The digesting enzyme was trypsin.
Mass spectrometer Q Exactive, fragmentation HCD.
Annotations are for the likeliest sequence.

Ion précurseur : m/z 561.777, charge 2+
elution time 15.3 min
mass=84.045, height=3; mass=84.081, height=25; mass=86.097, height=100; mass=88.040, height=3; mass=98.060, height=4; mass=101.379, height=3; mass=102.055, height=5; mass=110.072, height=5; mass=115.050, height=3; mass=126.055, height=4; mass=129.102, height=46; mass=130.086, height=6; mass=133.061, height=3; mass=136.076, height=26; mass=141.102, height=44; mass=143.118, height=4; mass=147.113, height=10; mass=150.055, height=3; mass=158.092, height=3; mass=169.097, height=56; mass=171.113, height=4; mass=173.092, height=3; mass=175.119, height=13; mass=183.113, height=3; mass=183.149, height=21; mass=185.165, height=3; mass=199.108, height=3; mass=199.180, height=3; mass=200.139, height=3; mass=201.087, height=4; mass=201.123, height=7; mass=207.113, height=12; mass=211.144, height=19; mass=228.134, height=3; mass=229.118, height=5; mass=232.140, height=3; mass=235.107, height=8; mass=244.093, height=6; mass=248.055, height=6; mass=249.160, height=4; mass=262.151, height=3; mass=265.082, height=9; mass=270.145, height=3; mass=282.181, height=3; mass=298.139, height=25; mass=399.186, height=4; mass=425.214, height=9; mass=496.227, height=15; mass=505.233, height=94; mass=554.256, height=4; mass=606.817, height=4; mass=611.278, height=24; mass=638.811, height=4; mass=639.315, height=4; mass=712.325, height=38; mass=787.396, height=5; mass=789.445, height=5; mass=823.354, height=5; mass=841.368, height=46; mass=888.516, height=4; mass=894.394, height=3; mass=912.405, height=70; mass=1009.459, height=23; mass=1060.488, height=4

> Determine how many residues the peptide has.
It contains 10 residues.

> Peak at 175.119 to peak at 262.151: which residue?
For a gap of 87.032, the match is serine (S), with residue mass 87.032.

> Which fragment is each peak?
Imm-E-H2O at 84.045, Imm-L/I at 86.097, Imm-E at 102.055, Imm-Y at 136.076, internal PA-CO at 141.102, y1-NH3 at 158.092, internal PA at 169.097, internal AE-CO at 173.092, y1 at 175.119, a2 at 183.149, internal AE at 201.087, b2 at 211.144, y2 at 262.151, b3 at 282.181, internal PAE at 298.139, internal PAET at 399.186, y3 at 425.214, y9-H2O(2+) at 496.227, y9(2+) at 505.233, y4 at 554.256, y5 at 611.278, y6 at 712.325, y7-H2O at 823.354, y7 at 841.368, y8-H2O at 894.394, y8 at 912.405, y9 at 1009.459

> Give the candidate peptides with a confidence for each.
IPAETGEYSR (confidence 0.99)